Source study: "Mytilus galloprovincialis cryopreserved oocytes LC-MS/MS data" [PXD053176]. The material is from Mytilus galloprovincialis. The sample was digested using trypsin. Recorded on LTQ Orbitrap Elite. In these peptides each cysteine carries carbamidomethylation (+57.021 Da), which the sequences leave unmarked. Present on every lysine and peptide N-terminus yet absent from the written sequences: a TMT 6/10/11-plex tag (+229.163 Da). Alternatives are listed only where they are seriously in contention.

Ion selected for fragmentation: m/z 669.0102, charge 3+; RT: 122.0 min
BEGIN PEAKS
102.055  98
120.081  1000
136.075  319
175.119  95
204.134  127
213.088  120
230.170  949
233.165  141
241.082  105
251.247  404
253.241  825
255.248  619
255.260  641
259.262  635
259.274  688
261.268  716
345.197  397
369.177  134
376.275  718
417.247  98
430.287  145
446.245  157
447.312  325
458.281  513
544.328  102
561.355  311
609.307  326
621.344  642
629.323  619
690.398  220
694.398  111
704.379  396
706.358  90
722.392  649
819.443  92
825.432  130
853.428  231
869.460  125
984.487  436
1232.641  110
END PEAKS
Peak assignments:
y1	376.275
y2	447.312
y3	561.355
y4	690.398
y5	819.443
b1	345.197
b2	458.281
b3	621.344
b4	722.392
b5	869.460
b6	984.487
y3-NH3	544.328
b4-H2O	704.379
a2	430.287
a4	694.398
Imm-E	102.055
Imm-F	120.081
Imm-Y	136.075
whole tag	230.170
Likeliest peptide: DLYTFDTTEENAK
Confidence: 0.99
Competing matches: n/a
Modified residues: only the fixed ones
Theoretical neutral mass: 2004.0093 Da
Intensity explained: 52%
Species: Mytilus galloprovincialis
Measured neutral mass: 2004.009 Da